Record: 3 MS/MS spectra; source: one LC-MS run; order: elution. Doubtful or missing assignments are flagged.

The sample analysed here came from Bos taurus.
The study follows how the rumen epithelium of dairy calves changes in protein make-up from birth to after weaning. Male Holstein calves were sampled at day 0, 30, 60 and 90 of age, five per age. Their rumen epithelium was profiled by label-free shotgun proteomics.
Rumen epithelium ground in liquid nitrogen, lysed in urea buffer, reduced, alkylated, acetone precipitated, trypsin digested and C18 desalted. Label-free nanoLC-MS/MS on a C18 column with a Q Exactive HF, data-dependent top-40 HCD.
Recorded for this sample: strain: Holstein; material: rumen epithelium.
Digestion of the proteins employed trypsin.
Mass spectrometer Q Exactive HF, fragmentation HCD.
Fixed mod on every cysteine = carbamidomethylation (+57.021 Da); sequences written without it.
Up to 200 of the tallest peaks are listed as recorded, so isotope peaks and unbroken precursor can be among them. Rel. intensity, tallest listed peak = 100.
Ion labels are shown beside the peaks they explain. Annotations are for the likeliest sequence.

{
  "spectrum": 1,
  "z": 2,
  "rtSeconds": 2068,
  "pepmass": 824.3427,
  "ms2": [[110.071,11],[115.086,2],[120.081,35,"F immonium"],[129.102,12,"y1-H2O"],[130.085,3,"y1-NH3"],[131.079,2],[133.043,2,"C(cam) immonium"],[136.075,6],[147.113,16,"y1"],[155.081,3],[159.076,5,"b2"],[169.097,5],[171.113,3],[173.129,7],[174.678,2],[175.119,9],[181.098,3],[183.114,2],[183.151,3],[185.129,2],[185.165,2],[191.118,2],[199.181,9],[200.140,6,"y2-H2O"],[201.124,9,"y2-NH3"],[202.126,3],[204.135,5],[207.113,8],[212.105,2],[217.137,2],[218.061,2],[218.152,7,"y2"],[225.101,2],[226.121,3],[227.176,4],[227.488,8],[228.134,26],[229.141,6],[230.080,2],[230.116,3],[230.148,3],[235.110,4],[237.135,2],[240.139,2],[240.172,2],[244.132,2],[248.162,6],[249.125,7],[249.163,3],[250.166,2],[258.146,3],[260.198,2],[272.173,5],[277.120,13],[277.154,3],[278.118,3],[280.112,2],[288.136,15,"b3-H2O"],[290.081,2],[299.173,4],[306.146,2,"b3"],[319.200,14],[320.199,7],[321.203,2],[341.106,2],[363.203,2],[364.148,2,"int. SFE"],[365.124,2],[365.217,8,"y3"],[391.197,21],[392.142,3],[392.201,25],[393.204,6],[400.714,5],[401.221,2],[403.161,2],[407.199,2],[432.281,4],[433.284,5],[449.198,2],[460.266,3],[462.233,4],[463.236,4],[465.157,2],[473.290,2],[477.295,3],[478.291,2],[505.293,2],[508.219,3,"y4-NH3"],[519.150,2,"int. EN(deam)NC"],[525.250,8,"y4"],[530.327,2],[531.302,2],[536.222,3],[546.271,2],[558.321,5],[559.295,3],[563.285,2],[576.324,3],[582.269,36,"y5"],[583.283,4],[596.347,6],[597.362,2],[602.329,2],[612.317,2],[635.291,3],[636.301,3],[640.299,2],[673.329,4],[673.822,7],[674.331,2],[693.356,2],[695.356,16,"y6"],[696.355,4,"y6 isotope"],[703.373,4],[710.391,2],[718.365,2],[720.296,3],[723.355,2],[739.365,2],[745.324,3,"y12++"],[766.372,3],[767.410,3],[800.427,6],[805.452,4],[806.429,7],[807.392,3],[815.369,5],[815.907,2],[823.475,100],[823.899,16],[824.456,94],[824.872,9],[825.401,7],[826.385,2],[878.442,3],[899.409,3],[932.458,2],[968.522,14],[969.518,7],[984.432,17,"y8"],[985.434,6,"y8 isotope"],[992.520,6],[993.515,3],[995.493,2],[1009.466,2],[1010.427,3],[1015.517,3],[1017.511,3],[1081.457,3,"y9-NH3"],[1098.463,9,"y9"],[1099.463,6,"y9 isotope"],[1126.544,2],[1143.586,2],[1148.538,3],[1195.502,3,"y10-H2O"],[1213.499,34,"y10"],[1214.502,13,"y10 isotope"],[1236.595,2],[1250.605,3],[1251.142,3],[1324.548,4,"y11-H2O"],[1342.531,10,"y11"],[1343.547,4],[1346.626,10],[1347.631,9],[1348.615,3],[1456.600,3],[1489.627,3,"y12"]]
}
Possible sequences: {"ASFEN(deam)NCEIGCFAK": 0.95}
Protein match: Eukaryotic translation initiation factor 6 (EIF6, Q9TU47)

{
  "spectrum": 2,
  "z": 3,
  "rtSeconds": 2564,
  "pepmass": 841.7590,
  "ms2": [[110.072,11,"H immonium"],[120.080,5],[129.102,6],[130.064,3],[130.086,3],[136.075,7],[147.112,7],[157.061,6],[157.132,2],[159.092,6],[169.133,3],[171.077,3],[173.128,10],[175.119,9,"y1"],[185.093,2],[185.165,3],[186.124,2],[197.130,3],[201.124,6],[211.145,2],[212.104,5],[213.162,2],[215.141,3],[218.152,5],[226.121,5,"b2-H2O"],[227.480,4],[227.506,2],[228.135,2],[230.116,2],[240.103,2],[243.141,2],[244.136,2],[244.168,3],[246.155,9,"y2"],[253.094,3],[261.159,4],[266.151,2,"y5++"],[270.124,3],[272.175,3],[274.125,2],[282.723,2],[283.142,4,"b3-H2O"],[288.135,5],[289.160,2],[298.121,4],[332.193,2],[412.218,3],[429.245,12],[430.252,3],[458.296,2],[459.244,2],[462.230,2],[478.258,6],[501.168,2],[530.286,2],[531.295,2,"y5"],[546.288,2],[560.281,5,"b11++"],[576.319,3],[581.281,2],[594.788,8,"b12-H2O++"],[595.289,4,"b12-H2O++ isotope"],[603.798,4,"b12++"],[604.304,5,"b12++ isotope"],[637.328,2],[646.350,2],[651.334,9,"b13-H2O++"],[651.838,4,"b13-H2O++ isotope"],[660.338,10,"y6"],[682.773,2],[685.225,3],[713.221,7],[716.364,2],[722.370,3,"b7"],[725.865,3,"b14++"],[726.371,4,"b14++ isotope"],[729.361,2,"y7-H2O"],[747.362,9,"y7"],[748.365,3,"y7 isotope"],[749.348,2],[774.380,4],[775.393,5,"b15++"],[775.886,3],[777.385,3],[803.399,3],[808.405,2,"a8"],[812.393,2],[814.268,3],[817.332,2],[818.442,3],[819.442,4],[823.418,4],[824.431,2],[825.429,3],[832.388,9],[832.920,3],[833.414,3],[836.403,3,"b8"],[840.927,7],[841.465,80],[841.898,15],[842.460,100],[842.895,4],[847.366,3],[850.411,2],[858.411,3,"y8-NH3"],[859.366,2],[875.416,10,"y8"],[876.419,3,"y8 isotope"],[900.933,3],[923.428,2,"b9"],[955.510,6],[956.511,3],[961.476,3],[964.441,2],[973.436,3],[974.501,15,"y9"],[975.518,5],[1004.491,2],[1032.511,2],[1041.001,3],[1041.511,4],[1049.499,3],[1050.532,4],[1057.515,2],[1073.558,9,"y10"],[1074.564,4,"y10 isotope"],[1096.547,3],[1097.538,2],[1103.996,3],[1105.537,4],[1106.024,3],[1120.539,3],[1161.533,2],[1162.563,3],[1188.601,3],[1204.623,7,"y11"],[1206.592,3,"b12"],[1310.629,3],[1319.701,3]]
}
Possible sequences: {"KN(deam)GNHVANSPVSIMVVQSEIGDAR": 0.55, "KNGN(deam)HVANSPVSIMVVQSEIGDAR": 0.35, "KNGNHVAN(deam)SPVSIMVVQSEIGDAR": 0.05}
Protein match: Filamin B (FLNB, E1BKX7)

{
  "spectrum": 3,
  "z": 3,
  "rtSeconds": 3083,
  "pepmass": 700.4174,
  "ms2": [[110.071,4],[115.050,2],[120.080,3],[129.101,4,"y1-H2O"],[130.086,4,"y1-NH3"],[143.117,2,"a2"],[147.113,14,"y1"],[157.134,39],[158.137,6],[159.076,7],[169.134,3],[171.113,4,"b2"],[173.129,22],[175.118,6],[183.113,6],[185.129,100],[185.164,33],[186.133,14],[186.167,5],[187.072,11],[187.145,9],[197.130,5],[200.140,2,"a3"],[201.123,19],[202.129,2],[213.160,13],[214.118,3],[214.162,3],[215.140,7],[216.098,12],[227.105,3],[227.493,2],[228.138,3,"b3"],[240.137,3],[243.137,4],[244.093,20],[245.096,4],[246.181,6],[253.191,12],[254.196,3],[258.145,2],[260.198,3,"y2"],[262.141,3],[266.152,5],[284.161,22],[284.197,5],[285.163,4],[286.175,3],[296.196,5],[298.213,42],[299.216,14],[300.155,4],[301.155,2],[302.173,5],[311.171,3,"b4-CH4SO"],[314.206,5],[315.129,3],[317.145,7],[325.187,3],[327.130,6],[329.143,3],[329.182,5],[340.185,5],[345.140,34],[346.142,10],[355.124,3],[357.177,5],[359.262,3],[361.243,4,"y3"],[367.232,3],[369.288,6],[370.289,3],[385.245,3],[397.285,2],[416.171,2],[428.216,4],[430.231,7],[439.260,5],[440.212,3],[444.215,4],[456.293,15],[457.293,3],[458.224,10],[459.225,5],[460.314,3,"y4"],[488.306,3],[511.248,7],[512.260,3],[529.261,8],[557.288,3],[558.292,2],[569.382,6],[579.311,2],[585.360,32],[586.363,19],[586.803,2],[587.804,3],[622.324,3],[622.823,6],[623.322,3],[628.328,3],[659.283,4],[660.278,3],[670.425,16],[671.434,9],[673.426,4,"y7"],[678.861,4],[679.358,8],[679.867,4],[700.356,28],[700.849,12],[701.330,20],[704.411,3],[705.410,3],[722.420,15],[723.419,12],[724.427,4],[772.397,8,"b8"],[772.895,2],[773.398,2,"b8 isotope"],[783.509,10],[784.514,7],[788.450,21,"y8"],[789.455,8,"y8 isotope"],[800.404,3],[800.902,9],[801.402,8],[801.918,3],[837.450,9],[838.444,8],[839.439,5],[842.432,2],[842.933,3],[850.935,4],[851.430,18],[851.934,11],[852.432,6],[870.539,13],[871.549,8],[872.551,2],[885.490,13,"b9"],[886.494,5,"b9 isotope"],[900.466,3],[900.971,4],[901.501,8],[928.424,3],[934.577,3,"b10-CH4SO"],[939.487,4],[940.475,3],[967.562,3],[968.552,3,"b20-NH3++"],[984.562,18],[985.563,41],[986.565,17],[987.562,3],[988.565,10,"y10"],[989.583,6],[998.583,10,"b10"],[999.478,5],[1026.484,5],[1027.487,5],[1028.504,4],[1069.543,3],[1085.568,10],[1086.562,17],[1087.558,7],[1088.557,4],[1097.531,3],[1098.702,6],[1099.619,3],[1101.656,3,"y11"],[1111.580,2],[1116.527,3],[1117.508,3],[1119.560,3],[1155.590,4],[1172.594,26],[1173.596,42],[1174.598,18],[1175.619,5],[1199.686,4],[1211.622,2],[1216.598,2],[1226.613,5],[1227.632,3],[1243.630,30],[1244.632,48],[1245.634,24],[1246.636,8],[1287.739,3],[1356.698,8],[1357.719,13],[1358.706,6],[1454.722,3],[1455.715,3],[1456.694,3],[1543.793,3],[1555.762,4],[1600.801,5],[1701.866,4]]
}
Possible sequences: {"VAGM(ox)AKPTLIISLN(deam)GGVVTIK": 0.25}